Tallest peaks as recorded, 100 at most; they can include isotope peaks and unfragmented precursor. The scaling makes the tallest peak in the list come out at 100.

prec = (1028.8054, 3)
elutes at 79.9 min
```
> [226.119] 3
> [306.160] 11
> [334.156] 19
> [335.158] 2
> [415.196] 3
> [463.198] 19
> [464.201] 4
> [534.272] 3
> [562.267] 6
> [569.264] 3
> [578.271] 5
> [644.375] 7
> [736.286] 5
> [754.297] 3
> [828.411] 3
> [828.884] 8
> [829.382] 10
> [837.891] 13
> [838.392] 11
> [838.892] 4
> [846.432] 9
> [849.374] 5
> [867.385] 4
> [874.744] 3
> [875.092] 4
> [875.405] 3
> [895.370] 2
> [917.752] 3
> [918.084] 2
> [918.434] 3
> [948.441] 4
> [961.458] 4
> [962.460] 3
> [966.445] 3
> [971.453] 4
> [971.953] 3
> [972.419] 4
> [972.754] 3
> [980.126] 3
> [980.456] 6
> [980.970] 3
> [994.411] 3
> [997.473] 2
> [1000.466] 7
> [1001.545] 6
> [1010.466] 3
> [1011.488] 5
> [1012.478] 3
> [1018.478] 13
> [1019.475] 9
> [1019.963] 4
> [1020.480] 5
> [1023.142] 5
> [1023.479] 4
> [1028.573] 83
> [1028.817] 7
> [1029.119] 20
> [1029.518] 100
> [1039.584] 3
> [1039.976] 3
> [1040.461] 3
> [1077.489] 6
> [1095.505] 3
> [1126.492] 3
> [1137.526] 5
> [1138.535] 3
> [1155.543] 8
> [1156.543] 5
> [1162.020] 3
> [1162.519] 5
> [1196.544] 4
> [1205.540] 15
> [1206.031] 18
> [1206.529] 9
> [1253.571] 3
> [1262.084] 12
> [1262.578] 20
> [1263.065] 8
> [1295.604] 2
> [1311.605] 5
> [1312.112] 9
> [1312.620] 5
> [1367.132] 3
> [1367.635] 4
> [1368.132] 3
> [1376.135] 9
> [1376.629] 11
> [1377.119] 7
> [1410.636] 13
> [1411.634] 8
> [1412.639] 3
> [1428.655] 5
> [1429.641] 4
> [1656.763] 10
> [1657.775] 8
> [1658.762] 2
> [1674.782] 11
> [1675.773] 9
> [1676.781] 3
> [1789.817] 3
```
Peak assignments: none made
Candidate peptides: no peptide assigned
Precursor neutral mass: 3083.394 Da

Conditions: Species sampled: Homo sapiens. Experimental condition: material: cells; extract: anti-Flag immunoprecipitation. Enzyme used for proteolysis: trypsin. Note that the data were acquired on Q Exactive HF with HCD fragmentation.